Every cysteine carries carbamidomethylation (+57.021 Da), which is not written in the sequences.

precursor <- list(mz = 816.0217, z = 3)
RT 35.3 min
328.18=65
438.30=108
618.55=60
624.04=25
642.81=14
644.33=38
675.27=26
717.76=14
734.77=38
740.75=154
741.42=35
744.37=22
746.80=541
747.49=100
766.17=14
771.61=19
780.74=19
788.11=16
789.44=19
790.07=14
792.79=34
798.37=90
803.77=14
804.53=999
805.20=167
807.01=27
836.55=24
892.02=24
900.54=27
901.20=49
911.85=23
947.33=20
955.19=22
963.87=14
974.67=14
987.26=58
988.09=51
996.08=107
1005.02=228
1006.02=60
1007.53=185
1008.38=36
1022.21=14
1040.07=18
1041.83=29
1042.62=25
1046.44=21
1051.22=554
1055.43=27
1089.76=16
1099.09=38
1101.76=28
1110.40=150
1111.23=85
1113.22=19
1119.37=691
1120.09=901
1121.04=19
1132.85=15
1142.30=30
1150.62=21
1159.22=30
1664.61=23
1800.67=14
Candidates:
1. AHHSSQEMSSEYREYADSFGK - 0.99
Chemical formula: C103H148N30O38S
Calculated mass: 2445.0292 Da
Share of listed intensity explained: 46%
Cleavages seen: 8 of 20
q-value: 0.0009
From protein: Ethanolamine-phosphate cytidylyltransferase (PCYT2, Q99447)
Order not shown by the fragments: A1-H2, S5-E11, Y12-Y15, S18-G20
Fragment matches:
y4: 438.30
y10++: 618.55
y17++: 1007.53
y18++: 1051.22
y19++: 1119.37
y19+++: 746.80
b15++: 911.85
b16++: 947.33
b17++: 1005.02
b20++: 1150.62
y9-NH3: 1055.43
y19-H2O++: 1110.40
y19-H2O+++: 740.75
b3-H2O: 328.18
b17-H2O++: 996.08

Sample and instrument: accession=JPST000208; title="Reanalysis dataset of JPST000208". The sample derives from Homo sapiens. Experimental condition: material: cultured cells; health: colorectal cancer; mixed cell lines: SW480 (non-metastatic) and SW620 (metastatic). Cleavage enzyme: trypsin. Mass spectrometer: LTQ Orbitrap Velos. Fragment masses are of low resolution, good to about 0.5 m/z.